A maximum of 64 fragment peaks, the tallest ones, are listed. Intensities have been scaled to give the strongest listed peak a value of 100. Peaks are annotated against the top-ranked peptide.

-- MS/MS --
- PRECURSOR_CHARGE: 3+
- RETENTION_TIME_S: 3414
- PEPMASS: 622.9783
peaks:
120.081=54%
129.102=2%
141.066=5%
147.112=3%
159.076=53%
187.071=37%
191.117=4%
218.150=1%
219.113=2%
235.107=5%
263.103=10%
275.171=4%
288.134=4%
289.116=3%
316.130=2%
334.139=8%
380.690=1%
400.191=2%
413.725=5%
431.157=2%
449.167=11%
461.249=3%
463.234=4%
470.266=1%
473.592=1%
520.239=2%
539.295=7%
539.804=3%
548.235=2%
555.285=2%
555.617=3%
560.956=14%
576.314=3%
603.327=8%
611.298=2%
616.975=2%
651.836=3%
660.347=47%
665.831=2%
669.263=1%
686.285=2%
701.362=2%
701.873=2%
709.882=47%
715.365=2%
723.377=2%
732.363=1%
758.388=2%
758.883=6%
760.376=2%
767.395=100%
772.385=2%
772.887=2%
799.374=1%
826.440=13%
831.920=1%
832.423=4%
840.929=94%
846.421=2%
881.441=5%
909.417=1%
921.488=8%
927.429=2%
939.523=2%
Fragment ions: y1 +K 147.112, y2 +A 218.150, y3 +G 275.171, y5 +GM 463.234, y6 +L 576.314, y9 +PTF 921.488, y9(2+) 461.249, y10(2+) +R 539.295, y11(2+) +Q 603.327, y12(2+) +N 660.347, y13(2+) +V 709.882, y14(2+) +D 767.395, y15(2+) +F 840.929, y15(3+) 560.956, b2 +DA 187.071, b3 +F 334.139, b4 +D 449.167, b5 +V 548.235, y1-H2O 129.102, y12-NH3(2+) 651.836, y13-NH3(2+) 701.362, y14-H2O(2+) 758.388, y14-NH3(2+) 758.883, y15-H2O(2+) 831.920, y15-NH3(2+) 832.423, b3-H2O 316.130, b4-H2O 431.157, a2 159.076, a5 520.239, precursor-H2O(3+) 616.975, AF-CO internal 191.117, AF internal 219.113, FD-CO internal 235.107, FD internal 263.103, imm(F) 120.081
Peptide matches:
- DAFDVNQRPTFLGMGAK: near certain, 99%
PTMs: none
Elemental formula: C82H127N23O25S
Calculated monoisotopic mass: 1865.9094 Da
Mass error: +2.0 ppm
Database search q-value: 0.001
Taxon: Schizosaccharomyces pombe
Measured neutral mass: 1865.913 Da

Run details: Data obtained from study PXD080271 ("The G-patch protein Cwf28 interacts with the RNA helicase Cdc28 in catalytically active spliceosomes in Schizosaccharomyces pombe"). The sample analysed here came from Schizosaccharomyces pombe. Recorded for this sample: strain: h- cwf28-TAP::KanMX4; genotype: Cwf28 C-terminally TAP-tagged; material: tandem affinity purification eluate from cells; treatment: bait: Cwf28-TAP; medium: YE + 5S, 32 °C; extract: tandem affinity purification, tryptic digest. Proteins were proteolysed with trypsin. Instrument: LTQ Orbitrap Elite; fragmentation: HCD.